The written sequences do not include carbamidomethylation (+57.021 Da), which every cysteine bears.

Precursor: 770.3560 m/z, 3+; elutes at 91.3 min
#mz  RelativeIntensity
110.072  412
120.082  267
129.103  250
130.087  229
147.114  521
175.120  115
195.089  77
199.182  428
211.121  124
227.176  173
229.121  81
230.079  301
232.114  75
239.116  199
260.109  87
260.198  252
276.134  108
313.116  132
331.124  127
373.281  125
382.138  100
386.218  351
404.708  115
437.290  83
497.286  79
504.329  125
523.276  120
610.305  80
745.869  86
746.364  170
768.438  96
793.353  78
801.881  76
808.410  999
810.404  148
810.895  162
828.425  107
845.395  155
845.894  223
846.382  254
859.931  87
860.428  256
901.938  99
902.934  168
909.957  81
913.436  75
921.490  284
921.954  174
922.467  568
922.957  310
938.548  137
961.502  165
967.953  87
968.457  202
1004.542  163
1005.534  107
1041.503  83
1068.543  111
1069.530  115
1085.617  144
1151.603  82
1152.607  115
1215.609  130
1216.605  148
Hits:
1) DNTCVVEFQFM(ox)LPTSHPNR selected as M+1 (leaning)
2) DNTCVVEFQ(deam)FM(ox)LPTSHPNR (doubtful)
Either deamidation, or the instrument picked a heavier isotope.
Observed mass: 2308.046 Da (M+1 peak)
Fragment assignments for the first candidate:
H immonium: 110.072
F immonium: 120.082
y1: 175.120
b2: 230.079
b3-H2O: 313.116
b3: 331.124
y3: 386.218
y7++: 404.708
y4: 523.276
y5: 610.305
y12++: 745.869
y12++ M+1: 746.364
y13-NH3++: 801.881
y7: 808.410
y13++: 810.404
y14++: 859.931
y14++ M+1: 860.428
y8: 921.490
y9: 1068.543
y10-CH4SO: 1151.603
y10-CH4SO M+1: 1152.607
y10: 1215.609
y10 M+1: 1216.605

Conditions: Source organism: Homo sapiens. Sample conditions: material: RNA pull-down eluate; treatment: bait: biotinylated sense HILPS RNA. Protease: trypsin. MS2 spectra: HCD, acquired on Q Exactive.